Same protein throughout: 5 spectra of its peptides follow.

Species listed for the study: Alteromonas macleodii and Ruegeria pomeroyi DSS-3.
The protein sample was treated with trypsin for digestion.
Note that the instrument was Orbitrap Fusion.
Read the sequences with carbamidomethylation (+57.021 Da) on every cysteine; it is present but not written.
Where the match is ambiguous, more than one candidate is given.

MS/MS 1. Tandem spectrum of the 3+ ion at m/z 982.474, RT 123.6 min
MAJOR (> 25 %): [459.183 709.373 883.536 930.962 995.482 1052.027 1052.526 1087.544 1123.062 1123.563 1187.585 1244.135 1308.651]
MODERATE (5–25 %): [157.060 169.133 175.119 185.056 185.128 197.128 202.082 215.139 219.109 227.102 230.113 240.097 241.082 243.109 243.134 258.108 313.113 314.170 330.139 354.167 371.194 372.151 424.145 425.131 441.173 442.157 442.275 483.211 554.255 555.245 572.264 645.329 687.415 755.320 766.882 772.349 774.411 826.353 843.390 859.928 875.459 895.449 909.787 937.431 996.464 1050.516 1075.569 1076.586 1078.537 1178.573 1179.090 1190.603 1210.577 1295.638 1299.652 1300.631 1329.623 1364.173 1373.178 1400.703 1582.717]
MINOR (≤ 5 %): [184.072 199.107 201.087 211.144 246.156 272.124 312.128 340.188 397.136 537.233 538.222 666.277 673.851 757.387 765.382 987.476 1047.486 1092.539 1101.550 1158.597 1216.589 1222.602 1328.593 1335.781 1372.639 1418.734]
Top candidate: SNQELEAAIEAAWDARDSITPATTGATR
Probability: 90%
Assigned peaks: y1 (175.119), b2-H2O (184.072), b2-NH3 (185.056), int(AI) (185.128), int(IT-H2O) (197.128), int(TP) (199.107), int(EA) (201.087), b2 (202.082), int(IT) (215.139), int(TGA) (230.113), int(QE-H2O) (240.097), int(NQ) (243.109), int(EL) (243.134), int(QE) (258.108), int(EAA) (272.124), b3-H2O (312.128), b3-NH3 (313.113), int(LEA) (314.170), b3 (330.139), int(QEL) (371.194), int(NQE) (372.151), b4-H2O (441.173), b4-NH3 (442.157), b4 (459.183), b5-H2O (554.255), b5-NH3 (555.245), b5 (572.264), y13²⁺ (673.851), y14²⁺ (709.373), b7-NH3 (755.320), y8-NH3 (757.387), y15²⁺ (766.882), b7 (772.349), y8 (774.411), b8-NH3 (826.353), b8 (843.390), y16²⁺ (859.928), y9 (875.459), y17²⁺ (895.449), y18²⁺ (930.962), y19²⁺ (995.482), y20²⁺ (1052.027), y20²⁺+i (1052.526), y11 (1075.569), y21-H2O²⁺ (1078.537), y21²⁺ (1087.544), y22²⁺ (1123.062), y22²⁺+i (1123.563), y23-H2O²⁺ (1178.573), y23²⁺ (1187.585), y12 (1190.603), y24²⁺ (1244.135), y25-H2O²⁺ (1299.652), y25²⁺ (1308.651), y26-NH3²⁺ (1364.173), y14-NH3 (1400.703), b15-NH3 (1582.717)

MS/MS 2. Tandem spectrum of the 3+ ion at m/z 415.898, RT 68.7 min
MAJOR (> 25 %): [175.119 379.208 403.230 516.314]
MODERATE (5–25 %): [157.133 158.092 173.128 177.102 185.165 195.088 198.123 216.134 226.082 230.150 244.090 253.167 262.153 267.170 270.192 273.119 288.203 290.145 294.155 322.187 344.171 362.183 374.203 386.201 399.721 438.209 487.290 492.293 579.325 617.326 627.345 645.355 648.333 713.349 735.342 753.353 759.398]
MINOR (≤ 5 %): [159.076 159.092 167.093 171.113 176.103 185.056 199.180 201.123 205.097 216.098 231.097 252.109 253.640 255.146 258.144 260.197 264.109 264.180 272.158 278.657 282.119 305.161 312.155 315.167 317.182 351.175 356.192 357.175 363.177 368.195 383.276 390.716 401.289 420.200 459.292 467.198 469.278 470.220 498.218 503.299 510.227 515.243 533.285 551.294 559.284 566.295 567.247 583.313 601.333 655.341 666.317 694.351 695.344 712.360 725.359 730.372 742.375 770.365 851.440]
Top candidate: SKTGINELLRD
Probability: 99%
Assigned peaks: b2-H2O (198.123), b2 (216.134), int(TGI) (272.158), y2-NH3 (273.119), y2 (290.145), b3 (317.182), b4-H2O (356.192), b4-NH3 (357.175), b4 (374.203), int(LLR) (383.276), y3-NH3 (386.201), y3 (403.230), a5 (459.292), b5-H2O (469.278), b5 (487.290), y4 (516.314), b6-H2O (583.313), b6 (601.333), y5-H2O (627.345), y5 (645.355), b7-H2O (712.360), b7-NH3 (713.349), b7 (730.372), y6-NH3 (742.375), y6 (759.398)
Probably mixed in: VGHGSIDSLGFR (3+, m/z 415.55): y1 (175.119), b3 (294.155), y2 (322.187), b4 (351.175), y3 (379.208), b5 (438.209), y4 (492.293), b6 (551.294), y5 (579.325), b7 (666.317), y6 (694.351), b8 (753.353)

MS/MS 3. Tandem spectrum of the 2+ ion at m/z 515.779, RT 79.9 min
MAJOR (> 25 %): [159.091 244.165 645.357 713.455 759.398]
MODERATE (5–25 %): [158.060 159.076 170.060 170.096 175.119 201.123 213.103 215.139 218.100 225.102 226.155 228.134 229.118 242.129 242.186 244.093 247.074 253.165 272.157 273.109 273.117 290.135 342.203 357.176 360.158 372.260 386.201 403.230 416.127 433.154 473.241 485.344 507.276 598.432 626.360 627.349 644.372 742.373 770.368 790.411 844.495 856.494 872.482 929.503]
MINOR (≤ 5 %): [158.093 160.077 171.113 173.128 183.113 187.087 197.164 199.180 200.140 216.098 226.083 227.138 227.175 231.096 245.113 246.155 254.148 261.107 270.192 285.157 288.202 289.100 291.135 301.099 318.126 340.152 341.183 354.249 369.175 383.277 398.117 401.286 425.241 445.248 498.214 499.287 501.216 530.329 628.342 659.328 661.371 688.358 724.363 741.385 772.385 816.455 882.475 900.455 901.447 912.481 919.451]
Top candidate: TGINELLRD
Probability: 99%
Assigned peaks: b2 (159.076), a3 (244.165), b3-H2O (254.148), b3 (272.157), y2-NH3 (273.117), int(GIN) (285.157), int(INE) (357.176), b4-NH3 (369.175), int(LLR) (383.277), b4 (386.201), y3 (403.230), b5-NH3 (498.214), y4-NH3 (499.287), y5-H2O (627.349), y5 (645.357), y6-H2O (741.385), y6-NH3 (742.373), y6 (759.398), y7 (872.482), y8-NH3 (912.481), y8 (929.503)
Probably mixed in: WMDILKPK (2+, m/z 515.79): b2 (318.126), y3 (372.260), b3 (433.154), y4 (485.344), y5 (598.432), y6 (713.455), y7 (844.495)

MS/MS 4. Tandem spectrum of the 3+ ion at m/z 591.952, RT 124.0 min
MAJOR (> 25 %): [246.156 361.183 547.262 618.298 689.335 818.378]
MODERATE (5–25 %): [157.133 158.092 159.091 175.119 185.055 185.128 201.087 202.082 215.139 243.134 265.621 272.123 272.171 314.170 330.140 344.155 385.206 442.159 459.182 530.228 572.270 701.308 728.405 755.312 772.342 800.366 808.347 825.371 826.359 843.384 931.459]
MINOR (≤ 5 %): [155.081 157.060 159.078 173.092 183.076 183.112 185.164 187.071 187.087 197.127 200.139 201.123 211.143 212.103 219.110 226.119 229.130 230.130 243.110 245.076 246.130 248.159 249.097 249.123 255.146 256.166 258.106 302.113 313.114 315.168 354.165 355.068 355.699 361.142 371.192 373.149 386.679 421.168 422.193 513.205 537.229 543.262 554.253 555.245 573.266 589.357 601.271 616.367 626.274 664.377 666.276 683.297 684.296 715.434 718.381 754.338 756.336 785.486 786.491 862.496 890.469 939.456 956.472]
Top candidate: SNQELEAAIEAAWDAR
Probability: 99%
Assigned peaks: int(AI-CO) (157.133), y1-NH3 (158.092), int(DA-CO) (159.078), W immonium (159.091), int(EA-CO) (173.092), y1 (175.119), int(EA-H2O) (183.076), b2-NH3 (185.055), int(AI) (185.128), int(DA) (187.071), int(EA) (201.087), b2 (202.082), int(EL-CO) (215.139), y2-NH3 (229.130), int(NQ) (243.110), int(EL) (243.134), y2 (246.156), int(AAI) (256.166), int(QE) (258.106), y4-NH3²⁺ (265.621), int(EAA) (272.123), int(WD) (302.113), b3-NH3 (313.114), int(LEA) (314.170), b3 (330.140), y3-NH3 (344.155), y3 (361.183), int(QEL) (371.192), int(AWD) (373.149), int(LEAA) (385.206), b4-NH3 (442.159), b4 (459.182), y4 (547.262), b5-H2O (554.253), b5-NH3 (555.245), b5 (572.270), y5-NH3 (601.271), y5 (618.298), b6-H2O (683.297), y6 (689.335), b6 (701.308), b7-H2O (754.338), b7-NH3 (755.312), b7 (772.342), y7-H2O (800.366), y7 (818.378), b8-H2O (825.371), b8-NH3 (826.359), b8 (843.384), y8 (931.459), b9 (956.472)

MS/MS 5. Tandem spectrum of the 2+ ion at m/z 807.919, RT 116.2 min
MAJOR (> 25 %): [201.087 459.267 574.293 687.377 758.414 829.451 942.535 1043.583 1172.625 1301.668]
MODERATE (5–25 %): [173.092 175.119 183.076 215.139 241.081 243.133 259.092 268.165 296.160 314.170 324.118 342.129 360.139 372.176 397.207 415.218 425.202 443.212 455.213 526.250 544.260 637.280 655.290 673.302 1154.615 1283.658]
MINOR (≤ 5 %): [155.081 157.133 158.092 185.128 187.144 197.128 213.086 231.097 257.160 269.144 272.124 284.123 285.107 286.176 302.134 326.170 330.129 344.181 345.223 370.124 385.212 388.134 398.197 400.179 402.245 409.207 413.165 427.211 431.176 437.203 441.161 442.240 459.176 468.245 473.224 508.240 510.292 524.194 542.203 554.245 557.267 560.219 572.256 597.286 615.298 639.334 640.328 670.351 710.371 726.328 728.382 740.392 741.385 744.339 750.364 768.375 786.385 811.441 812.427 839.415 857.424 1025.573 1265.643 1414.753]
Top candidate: EAIEETLAALDGGGLR
Probability: 99%
Assigned peaks: int(AI-CO) (157.133), y1-NH3 (158.092), a2 (173.092), y1 (175.119), b2-H2O (183.076), int(AI) (185.128), int(TL-CO) (187.144), int(TL-H2O) (197.128), b2 (201.087), int(ET-H2O) (213.086), int(TL) (215.139), int(ET) (231.097), int(EE-H2O) (241.081), int(IE) (243.133), int(EE) (259.092), a3 (286.176), b3-H2O (296.160), b3 (314.170), int(ETL-H2O) (326.170), int(EET-H2O) (342.129), int(ETL) (344.181), y3 (345.223), int(EET) (360.139), int(IEE) (372.176), y4 (402.245), a4 (415.218), b4-H2O (425.202), y5-NH3 (442.240), b4 (443.212), y5 (459.267), int(IEET) (473.224), a5 (544.260), b5-H2O (554.245), y6-NH3 (557.267), b5 (572.256), y6 (574.293), b6-H2O (655.290), y7-NH3 (670.351), b6 (673.302), y7 (687.377), y8-NH3 (741.385), y8 (758.414), b7-H2O (768.375), b7 (786.385), y9-H2O (811.441), y9-NH3 (812.427), y9 (829.451), b8-H2O (839.415), b8 (857.424), y10 (942.535), y11-H2O (1025.573), y11 (1043.583), y12-H2O (1154.615), y12 (1172.625), y13-H2O (1283.658), y13 (1301.668), y14 (1414.753)

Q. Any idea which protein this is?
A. 2,3,4,5-tetrahydropyridine-2,6-dicarboxylate N-succinyltransferase (dapD, Q5LN75, Ruegeria pomeroyi).

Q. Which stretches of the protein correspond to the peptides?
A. SNQELEAAIEAAWDAR (2-17), SNQELEAAIEAAWDARDSITPATTGATR (2-29), EAIEETLAALDGGGLR (30-45), SKTGINELLRD (265-275), TGINELLRD (267-275).

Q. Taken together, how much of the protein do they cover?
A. 20% of the sequence (55 out of 275 residues).